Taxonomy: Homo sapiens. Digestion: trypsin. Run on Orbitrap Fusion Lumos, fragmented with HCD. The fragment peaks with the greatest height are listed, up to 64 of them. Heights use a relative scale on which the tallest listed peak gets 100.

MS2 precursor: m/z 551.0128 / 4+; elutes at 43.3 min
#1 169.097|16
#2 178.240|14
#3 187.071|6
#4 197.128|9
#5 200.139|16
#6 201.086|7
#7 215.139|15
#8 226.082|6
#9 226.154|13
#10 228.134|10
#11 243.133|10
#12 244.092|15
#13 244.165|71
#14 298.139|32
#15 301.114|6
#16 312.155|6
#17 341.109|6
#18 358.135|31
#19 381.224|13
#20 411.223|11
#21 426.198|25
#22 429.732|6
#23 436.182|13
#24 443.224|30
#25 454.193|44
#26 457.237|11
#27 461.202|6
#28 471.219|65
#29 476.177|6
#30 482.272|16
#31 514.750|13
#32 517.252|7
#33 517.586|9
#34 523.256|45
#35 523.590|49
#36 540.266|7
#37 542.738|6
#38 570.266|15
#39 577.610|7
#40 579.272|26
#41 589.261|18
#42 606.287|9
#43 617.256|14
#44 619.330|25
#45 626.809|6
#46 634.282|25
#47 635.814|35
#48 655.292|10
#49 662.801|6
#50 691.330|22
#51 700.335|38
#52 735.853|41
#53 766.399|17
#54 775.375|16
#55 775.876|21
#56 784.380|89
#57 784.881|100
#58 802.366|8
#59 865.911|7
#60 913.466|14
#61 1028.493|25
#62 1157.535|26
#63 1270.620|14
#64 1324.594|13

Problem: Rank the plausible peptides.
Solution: GGENIYPAELEDFFHTHPK
Posterior probability: 0.99

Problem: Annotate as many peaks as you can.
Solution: int(PA) at 169.097, int(GE) at 187.071, int(NI-28) at 200.139, int(AE) at 201.086, int(EL-28) at 215.139, b3-18 at 226.082, y2-18 at 226.154, int(NI) at 228.134, int(EL) at 243.133, b3 at 244.092, y2 at 244.165, int(PAE) at 298.139, int(GEN) at 301.114, b4-17 at 341.109, b4 at 358.135, y3 at 381.224, int(PAEL) at 411.223, a5 at 443.224, b5-17 at 454.193, y7^2+ at 457.237, int(YPAE) at 461.202, b5 at 471.219, y4 at 482.272, y8^2+ at 514.750, y13^3+ at 523.256, y13^3+ isotope at 523.590, int(PAELE) at 540.266, y9-18^2+ at 570.266, y14^3+ at 577.610, y9^2+ at 579.272, a6 at 606.287, b6-17 at 617.256, y5 at 619.330, y10-18^2+ at 626.809, b6 at 634.282, y10^2+ at 635.814, int(PAELED) at 655.292, y11-18^2+ at 691.330, y11^2+ at 700.335, y12^2+ at 735.853, y6 at 766.399, y13-18^2+ at 775.375, y13-18^2+ isotope at 775.876, y13^2+ at 784.380, y13^2+ isotope at 784.881, b8 at 802.366, y14^2+ at 865.911, y7 at 913.466, y8 at 1028.493, y9 at 1157.535, y10 at 1270.620

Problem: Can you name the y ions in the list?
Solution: y2, y3, y4, y5, y6, y7, y8, y9, y10, y11, y12, y13 and y14.

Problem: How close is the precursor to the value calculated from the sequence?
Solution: The calculated m/z is 551.0129, so the error is -0.2 ppm.

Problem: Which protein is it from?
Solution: Medium-chain acyl-CoA ligase ACSF2, mitochondrial (ACSF2, Q96CM8), residues 516 to 534.

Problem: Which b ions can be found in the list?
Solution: b3, b4, b5, b6 and b8.